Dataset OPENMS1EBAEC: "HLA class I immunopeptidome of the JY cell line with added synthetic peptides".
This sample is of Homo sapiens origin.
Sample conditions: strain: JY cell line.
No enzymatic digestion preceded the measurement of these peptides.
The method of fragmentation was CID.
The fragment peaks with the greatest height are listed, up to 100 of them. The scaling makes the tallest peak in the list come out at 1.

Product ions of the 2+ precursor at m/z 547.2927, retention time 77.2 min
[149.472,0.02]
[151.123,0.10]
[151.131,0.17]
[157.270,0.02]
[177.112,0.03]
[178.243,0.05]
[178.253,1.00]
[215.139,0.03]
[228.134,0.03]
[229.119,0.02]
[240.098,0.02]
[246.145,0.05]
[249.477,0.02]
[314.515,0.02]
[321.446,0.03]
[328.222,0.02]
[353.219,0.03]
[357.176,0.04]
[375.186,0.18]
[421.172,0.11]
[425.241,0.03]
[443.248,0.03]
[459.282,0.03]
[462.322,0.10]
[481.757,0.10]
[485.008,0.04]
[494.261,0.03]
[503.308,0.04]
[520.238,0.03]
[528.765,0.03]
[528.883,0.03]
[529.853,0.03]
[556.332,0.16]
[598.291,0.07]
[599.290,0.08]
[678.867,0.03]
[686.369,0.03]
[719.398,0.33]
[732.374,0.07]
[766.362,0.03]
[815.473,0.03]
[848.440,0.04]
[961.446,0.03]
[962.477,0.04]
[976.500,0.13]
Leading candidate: TLIDLYEQV (confidence 99%)
Formula: C50H80N10O17
Cleavages seen: 7 of 8
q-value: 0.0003
Protein: WD40 repeat-containing protein SMU1 (SMU1, Q2TAY7)
Order taken from the database: T1-L2
Assignments:
b2	215.139
y2-H2O	228.134
y2-NH3	229.119
y2	246.145
b3	328.222
y3-H2O	357.176
y3	375.186
int YEQ	421.172
b4-H2O	425.241
b4	443.248
y4-H2O	520.238
b5	556.332
b6	719.398
y6	766.362
b7	848.440
b8	976.500